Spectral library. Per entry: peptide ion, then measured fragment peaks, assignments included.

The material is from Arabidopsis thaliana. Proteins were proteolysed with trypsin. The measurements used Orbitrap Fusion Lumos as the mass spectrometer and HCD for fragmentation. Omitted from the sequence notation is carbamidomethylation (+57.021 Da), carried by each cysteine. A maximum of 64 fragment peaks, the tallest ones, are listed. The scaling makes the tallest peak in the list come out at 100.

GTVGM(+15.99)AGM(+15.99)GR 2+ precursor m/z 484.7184
(113.071,4)
(129.052,4)
(129.102,59)
(131.081,13) [a2]
(141.065,8) [b2-H2O]
(147.112,8)
(149.309,6)
(149.321,9)
(149.332,6)
(157.083,11)
(157.097,28)
(159.076,22) [b2]
(173.127,5)
(178.342,14)
(178.362,6)
(195.113,6)
(205.063,9)
(212.139,23)
(219.080,6)
(232.140,6) [y2]
(239.161,5)
(240.133,39) [b3-H2O]
(258.145,5) [b3]
(276.103,4) [int GM(+15.99)A]
(286.120,4)
(295.639,5) [y6-CH4SO++]
(304.132,21) [int VGM(+15.99)]
(315.170,5) [b4]
(324.149,11) [y7-CH4SO++]
(327.638,17) [y6++]
(342.687,5)
(356.148,14) [y7++]
(365.104,28)
(371.105,4)
(372.199,9) [y4-CH4SO]
(373.684,15) [y8-CH4SO++]
(374.637,4)
(374.686,27)
(405.683,22) [y8++]
(420.725,9)
(435.209,4)
(436.197,36) [y4]
(443.236,22) [y5-CH4SO]
(443.712,15)
(447.256,8)
(452.726,18)
(466.811,6)
(475.712,21) [p-H2O++]
(507.234,54) [y5]
(515.229,6) [b6-H2O]
(583.296,27)
(590.271,17) [y6-CH4SO]
(594.292,9)
(601.334,12)
(620.271,4)
(647.293,83) [y7-CH4SO]
(654.268,18) [y6]
(665.329,27)
(684.364,5)
(711.291,100) [y7]
(746.362,14) [y8-CH4SO]
(748.364,21)
(810.358,10) [y8]
(812.367,24)
ID confidence: firm, 99%